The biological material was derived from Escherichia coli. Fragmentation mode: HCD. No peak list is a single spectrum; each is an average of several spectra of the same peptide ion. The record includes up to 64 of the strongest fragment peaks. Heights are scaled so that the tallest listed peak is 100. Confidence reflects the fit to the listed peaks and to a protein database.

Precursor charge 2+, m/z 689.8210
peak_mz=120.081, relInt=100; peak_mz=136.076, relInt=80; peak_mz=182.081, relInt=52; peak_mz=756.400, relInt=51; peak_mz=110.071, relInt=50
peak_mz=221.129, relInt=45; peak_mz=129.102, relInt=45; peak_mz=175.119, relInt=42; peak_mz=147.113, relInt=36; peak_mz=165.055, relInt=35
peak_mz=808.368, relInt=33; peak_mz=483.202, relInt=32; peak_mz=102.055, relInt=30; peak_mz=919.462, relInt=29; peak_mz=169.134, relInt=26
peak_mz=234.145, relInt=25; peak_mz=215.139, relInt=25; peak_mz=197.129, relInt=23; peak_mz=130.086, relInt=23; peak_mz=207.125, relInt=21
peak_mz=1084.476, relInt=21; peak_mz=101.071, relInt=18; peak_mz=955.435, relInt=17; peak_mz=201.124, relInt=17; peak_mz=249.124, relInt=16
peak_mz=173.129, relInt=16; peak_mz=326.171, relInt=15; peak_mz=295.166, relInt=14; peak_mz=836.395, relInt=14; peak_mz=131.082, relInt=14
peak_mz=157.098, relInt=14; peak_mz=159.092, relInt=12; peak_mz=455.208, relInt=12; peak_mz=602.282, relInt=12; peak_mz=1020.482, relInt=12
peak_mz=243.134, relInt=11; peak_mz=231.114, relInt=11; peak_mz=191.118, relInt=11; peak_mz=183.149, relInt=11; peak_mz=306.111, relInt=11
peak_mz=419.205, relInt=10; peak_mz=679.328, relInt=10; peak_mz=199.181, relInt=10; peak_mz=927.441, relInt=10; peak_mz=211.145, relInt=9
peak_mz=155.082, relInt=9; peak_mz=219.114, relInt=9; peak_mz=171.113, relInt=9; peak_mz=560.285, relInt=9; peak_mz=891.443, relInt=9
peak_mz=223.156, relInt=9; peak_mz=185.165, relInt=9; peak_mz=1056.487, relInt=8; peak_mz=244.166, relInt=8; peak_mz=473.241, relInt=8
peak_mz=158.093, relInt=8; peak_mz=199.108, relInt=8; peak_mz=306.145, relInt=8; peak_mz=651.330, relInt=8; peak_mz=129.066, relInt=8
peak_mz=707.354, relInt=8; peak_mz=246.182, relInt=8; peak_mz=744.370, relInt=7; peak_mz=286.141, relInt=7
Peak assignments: 102.055 -> immonium E | 110.071 -> immonium H | 120.081 -> immonium F | 136.076 -> immonium Y | 182.081 -> y1 | 295.166 -> y2 | 326.171 -> int. PVE | 419.205 -> b4-64 | 455.208 -> a4 | 473.241 -> int. PVEF | 483.202 -> b4 | 560.285 -> int. PHPVE | 602.282 -> int. PVEFE | 651.330 -> a6 | 679.328 -> b6 | 707.354 -> int. PHPVEF | 744.370 -> b7-64 | 808.368 -> b7 | 891.443 -> b8-64 | 927.441 -> a8 | 955.435 -> b8 | 1020.482 -> b9-64 | 1056.487 -> a9 | 1084.476 -> b9
Sequence: M(+15.99)TPHPVEFELY
Estimated confidence: secure, 99%
Modified residues: oxidation on M1
Theoretical neutral mass: 1377.6275 Da
Intensity explained: 44%
Protein match: Glutamine synthetase (glnA, P0A9C5)
Position in protein: 456-466
Order not shown by the fragments: M1-H4, P5-V6